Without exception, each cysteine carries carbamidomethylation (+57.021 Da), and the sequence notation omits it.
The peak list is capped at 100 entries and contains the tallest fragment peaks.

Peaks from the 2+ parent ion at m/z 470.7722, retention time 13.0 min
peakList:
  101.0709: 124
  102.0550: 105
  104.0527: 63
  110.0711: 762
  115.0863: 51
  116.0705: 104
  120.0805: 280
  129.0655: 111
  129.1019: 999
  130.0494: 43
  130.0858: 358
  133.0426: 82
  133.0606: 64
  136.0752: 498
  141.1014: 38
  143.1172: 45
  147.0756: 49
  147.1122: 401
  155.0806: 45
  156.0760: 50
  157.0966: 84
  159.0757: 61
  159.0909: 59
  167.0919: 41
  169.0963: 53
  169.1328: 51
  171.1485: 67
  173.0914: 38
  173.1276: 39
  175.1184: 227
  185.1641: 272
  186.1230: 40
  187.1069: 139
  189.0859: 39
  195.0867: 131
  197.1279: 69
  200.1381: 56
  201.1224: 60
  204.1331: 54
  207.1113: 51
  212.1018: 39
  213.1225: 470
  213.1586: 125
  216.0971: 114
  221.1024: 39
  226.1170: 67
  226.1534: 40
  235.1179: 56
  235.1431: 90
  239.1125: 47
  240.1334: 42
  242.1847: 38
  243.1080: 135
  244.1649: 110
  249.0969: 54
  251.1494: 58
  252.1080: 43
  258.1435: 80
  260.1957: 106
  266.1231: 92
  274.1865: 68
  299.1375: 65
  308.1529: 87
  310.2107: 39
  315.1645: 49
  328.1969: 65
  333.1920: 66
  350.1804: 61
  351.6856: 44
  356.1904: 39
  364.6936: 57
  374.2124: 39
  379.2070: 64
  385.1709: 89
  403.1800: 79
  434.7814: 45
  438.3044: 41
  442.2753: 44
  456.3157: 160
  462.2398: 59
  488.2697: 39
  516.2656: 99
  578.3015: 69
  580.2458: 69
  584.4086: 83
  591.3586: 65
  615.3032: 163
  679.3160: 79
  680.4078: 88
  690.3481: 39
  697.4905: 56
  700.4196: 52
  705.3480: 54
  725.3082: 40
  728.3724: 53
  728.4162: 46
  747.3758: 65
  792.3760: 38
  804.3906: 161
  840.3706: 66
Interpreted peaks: imm Q = 101.07; imm H = 110.07; y(1) = 116.07; a(2) = 185.16; y(2) = 213.12; b(2) = 213.16; y(5)++ = 308.15; y(3) = 350.18; y(6)++ = 364.69; internal LHQ = 379.21; internal HQH = 403.18; internal LHQH = 516.27; b(5) = 591.36; a(6) = 700.42; b(6) = 728.42
Proposed sequence: VILHQHPP
Match probability: 0.40
Next best: n/a

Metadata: Sampled organism(s): Actinia fragacea. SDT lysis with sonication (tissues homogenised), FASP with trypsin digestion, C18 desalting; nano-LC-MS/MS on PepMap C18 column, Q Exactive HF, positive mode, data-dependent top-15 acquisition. Sample details: extract: SDT buffer protein extract, trypsin digest. Digestion enzyme: trypsin. Spectra were acquired on Q Exactive HF.